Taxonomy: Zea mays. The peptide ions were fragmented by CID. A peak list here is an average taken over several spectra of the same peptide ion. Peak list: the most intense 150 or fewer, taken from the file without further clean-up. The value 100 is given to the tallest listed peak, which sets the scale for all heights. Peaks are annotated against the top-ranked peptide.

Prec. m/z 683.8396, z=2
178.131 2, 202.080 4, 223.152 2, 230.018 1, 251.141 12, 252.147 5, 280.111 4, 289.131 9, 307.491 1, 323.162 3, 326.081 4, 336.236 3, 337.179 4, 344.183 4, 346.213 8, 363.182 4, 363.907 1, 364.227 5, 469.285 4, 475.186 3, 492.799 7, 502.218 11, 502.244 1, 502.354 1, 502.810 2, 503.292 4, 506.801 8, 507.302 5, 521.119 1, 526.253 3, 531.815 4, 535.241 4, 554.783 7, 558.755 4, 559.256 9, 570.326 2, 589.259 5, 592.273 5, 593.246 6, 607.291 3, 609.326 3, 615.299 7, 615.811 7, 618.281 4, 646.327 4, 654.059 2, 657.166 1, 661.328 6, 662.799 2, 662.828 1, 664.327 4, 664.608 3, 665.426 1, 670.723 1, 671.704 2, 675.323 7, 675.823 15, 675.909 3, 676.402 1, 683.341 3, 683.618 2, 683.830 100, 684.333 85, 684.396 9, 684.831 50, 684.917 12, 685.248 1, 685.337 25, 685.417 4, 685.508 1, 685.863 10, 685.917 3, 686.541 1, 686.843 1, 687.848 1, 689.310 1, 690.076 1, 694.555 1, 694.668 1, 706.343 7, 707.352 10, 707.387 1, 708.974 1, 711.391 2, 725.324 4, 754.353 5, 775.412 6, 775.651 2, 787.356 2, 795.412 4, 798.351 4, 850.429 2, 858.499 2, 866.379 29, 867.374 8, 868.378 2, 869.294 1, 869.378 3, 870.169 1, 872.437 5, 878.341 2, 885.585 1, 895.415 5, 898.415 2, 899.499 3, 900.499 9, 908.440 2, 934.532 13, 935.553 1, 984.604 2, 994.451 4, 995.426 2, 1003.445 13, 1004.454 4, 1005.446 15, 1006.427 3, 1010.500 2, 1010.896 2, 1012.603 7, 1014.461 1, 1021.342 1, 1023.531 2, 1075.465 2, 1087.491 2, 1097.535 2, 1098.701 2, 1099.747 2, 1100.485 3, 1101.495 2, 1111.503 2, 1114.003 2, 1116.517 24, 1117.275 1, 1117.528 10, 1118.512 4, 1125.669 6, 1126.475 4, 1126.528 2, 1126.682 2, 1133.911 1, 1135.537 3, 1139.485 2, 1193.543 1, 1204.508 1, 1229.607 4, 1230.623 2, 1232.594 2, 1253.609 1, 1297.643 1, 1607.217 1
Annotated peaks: 363.182 -> y3, 593.246 -> y5, 706.343 -> y6, 866.379 -> y7, 1003.445 -> y8, 502.218 -> y8++, 1116.517 -> y9, 558.755 -> y9++, 1229.607 -> y10, 615.299 -> y10++, 251.141 -> b2, 364.227 -> b3, 661.328 -> b5, 1135.537 -> b9, 475.186 -> y4-NH3, 689.310 -> y6-NH3, 346.213 -> b3-H2O, 559.256 -> b9-H2O++, 223.152 -> a2, 336.236 -> a3, 675.323 -> p-NH3++, 683.830 -> p++, 344.183 -> internal LTE, 252.147 -> b2 isotope, 615.811 -> y10++ isotope, 684.333 -> p++ isotope, 684.831 -> p++ 2nd isotope, 685.337 -> p++ 3rd isotope, 867.374 -> y7 isotope, 868.378 -> y7 2nd isotope, 1004.454 -> y8 isotope, 1117.528 -> y9 isotope, 1230.623 -> y10 isotope
Suggested sequence: HLLHC(cam)LTEMGR
Match confidence: secure, 99%
Could also be: none in contention
PTMs: carbamidomethylation on C5 | Matched intensity: 56% | Backbone bonds with an ion: 8 of 10 | Residues the ladder does not order: T7-E8, G10-R11